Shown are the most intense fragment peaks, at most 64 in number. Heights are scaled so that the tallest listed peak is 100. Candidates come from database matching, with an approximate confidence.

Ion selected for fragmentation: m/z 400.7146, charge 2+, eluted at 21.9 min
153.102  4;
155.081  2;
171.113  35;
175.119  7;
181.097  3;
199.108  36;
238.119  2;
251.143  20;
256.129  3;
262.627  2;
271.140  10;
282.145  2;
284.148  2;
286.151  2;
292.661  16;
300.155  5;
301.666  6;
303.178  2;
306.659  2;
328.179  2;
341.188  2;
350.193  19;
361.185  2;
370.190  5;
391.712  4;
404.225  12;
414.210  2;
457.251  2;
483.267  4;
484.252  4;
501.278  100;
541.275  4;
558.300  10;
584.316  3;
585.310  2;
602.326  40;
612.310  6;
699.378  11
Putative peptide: TPTPTQR (very likely)
PTMs: none; Formula: C33H57N11O12; Mass error: -5.2 ppm; Explained intensity: 85%; Taxon: Homo sapiens; Residues the ladder does not order: none
Fragment assignments: y4 = 501.278; y5 = 602.326; b2 = 199.108; a2 = 171.113; y4^2 = 251.143; y6^2 = 350.193; y5-H2O^2 = 292.661; y3 = 404.225; y6 = 699.378; y1 = 175.119; y5^2 = 301.666; b3 = 300.155; y4-H2O = 483.267; precursor-H2O^2 = 391.712; y4-NH3 = 484.252; b2-H2O = 181.097; y5-H2O = 584.316; y2 = 303.178; b3-H2O = 282.145; y2-NH3 = 286.151; y6-H2O^2 = 341.188

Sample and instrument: The sample comes from Homo sapiens. Dissociation method: HCD.